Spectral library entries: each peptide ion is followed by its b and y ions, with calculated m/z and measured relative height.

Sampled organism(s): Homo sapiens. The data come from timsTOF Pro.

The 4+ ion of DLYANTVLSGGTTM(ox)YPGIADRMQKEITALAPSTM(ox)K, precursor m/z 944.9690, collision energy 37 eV
229.118   0.441 "b(2)",
392.182   0.708 "b(3)",
395.196   0.819 "y(3)",
463.219   1.000 "b(4)",
468.247   0.260 "y(9)++",
577.262   0.653 "b(5)",
579.281   0.653 "y(5)",
650.318   0.465 "y(6)",
678.309   0.708 "b(6)",
763.402   0.732 "y(7)",
777.378   0.362 "b(7)",
834.439   0.307 "y(8)",
860.958   0.858 "y(15)++",
890.462   0.590 "b(8)",
935.487   0.582 "y(9)",
977.494   0.071 "b(9)",
1034.515   0.701 "b(10)",
1039.043   0.653 "y(19)++",
1087.569   0.653 "y(20)++",
1169.101   0.598 "y(21)++",
1177.613   0.708 "y(11)",
1293.632   0.480 "b(13)",
1400.688   0.291 "y(26)++"

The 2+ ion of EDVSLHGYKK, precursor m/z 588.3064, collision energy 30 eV
245.077   0.509 "b(2)",
275.208   0.729 "y(2)",
344.145   0.306 "b(3)",
431.177   0.487 "b(4)",
438.271   0.441 "y(3)",
495.293   0.694 "y(4)",
544.261   0.441 "b(5)",
632.352   1.000 "y(5)",
681.320   0.347 "b(6)",
738.342   0.320 "b(7)",
745.436   0.338 "y(6)",
832.468   0.788 "y(7)",
901.405   0.437 "b(8)",
931.536   0.406 "y(8)",
1029.500   0.617 "b(9)",
1046.563   0.351 "y(9)"

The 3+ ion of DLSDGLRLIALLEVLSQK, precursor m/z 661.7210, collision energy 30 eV
229.118   0.493 "b(2)",
316.150   0.439 "b(3)",
362.203   0.605 "y(3)",
379.196   0.712 "b(7)++",
408.745   0.634 "y(7)++",
435.738   0.693 "b(8)++",
465.287   0.566 "y(8)++",
475.287   0.483 "y(4)",
527.798   0.678 "b(10)++",
574.356   0.210 "y(5)",
584.340   0.415 "b(11)++",
640.882   0.732 "b(12)++",
691.940   0.498 "y(12)++",
703.398   0.468 "y(6)",
757.384   0.234 "b(7)",
776.993   0.405 "y(14)++",
816.483   0.332 "y(7)",
834.506   0.678 "y(15)++",
870.468   0.298 "b(8)",
878.022   1.000 "y(16)++",
929.567   0.478 "y(8)",
983.552   0.449 "b(9)",
1000.604   0.298 "y(9)",
1054.589   0.346 "b(10)",
1167.673   0.122 "b(11)",
1280.757   0.171 "b(12)"

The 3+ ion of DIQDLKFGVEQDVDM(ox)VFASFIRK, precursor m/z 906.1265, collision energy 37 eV
357.177   0.832 "b(3)",
472.204   0.686 "b(4)",
585.288   0.196 "b(5)",
615.321   0.692 "y(10)++",
650.398   0.077 "y(5)",
664.855   0.818 "y(11)++",
721.436   0.441 "y(6)",
722.369   0.776 "y(12)++",
801.886   1.000 "b(14)++",
860.451   0.923 "b(7)",
868.504   0.217 "y(7)",
875.404   0.623 "b(15)++",
900.453   0.587 "y(15)++",
917.473   0.552 "b(8)",
967.572   0.560 "y(8)",
1002.498   0.650 "y(17)++",
1016.541   0.650 "b(9)",
1033.991   0.699 "b(18)++",
1066.546   0.623 "y(18)++"

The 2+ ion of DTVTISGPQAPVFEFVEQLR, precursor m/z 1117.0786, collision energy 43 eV
288.203   0.528 "y(2)",
316.150   0.648 "b(3)",
416.262   0.378 "y(3)",
417.198   1.000 "b(4)",
530.282   0.708 "b(5)",
545.304   0.309 "y(4)",
617.314   0.974 "b(6)",
644.373   0.575 "y(5)",
674.336   0.258 "b(7)",
771.388   0.180 "b(8)",
791.441   0.223 "y(6)",
899.447   0.313 "b(9)",
920.484   0.494 "y(7)",
970.484   0.511 "b(10)",
1067.537   0.339 "b(11)",
1067.552   0.146 "y(8)",
1166.605   0.167 "b(12)",
1166.620   0.155 "y(9)",
1263.673   0.202 "y(10)",
1334.710   0.146 "y(11)",
1462.769   0.373 "y(12)",
1559.822   0.137 "y(13)",
1616.843   0.258 "y(14)",
1703.875   0.275 "y(15)"

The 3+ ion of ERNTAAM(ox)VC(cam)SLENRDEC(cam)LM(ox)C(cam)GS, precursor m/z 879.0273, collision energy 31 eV
323.102   0.750 "y(3)",
470.137   0.866 "y(4)",
568.745   0.875 "b(10)++",
583.221   0.857 "y(5)",
625.287   1.000 "b(11)++",
629.236   0.706 "y(10)++",
689.808   0.277 "b(12)++",
743.252   0.107 "y(6)",
946.915   0.786 "b(16)++",
1026.930   0.384 "b(17)++",
1083.472   0.607 "b(18)++",
1156.990   0.732 "b(19)++"

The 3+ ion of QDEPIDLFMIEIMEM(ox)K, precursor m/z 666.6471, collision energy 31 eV
423.191   0.789 "y(3)",
455.225   0.859 "y(7)++",
554.231   0.570 "y(4)",
667.315   1.000 "y(5)",
811.383   0.688 "b(7)",
877.924   0.680 "y(14)++",
909.442   0.406 "y(7)",
958.452   0.812 "b(8)"

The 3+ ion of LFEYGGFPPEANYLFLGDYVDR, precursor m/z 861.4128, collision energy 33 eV
390.202   0.816 "b(3)",
610.287   0.824 "b(5)",
667.309   0.517 "b(6)",
723.357   1.000 "y(12)++",
724.326   0.386 "y(6)",
837.410   0.701 "y(7)",
911.430   0.184 "b(8)"

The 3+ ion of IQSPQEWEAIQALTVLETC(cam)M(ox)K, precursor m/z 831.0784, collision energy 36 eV
329.182   0.651 "b(3)",
499.238   0.890 "y(8)++",
554.293   0.780 "b(5)",
555.227   0.707 "y(4)",
683.336   0.624 "b(6)",
684.269   0.872 "y(5)",
797.353   0.771 "y(6)",
869.415   0.431 "b(7)",
896.422   1.000 "y(7)",
998.458   0.440 "b(8)",
1069.495   0.973 "b(9)",
1181.590   0.184 "y(10)",
1182.579   0.321 "b(10)",
1381.675   0.697 "b(12)"

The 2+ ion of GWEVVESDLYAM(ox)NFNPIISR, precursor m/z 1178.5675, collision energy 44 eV
262.151   0.471 "y(2)",
373.151   0.827 "b(3)",
375.235   0.670 "y(3)",
472.219   0.508 "b(4)",
571.287   0.162 "b(5)",
585.372   0.356 "y(5)",
699.415   0.607 "y(6)",
700.330   0.257 "b(6)",
846.483   0.340 "y(7)",
902.389   0.770 "b(8)",
960.526   0.419 "y(8)",
1015.473   0.115 "b(9)",
1107.562   0.241 "y(9)",
1178.536   1.000 "b(10)",
1178.599   0.319 "y(10)",
1249.573   0.162 "b(11)",
1454.746   0.209 "y(12)"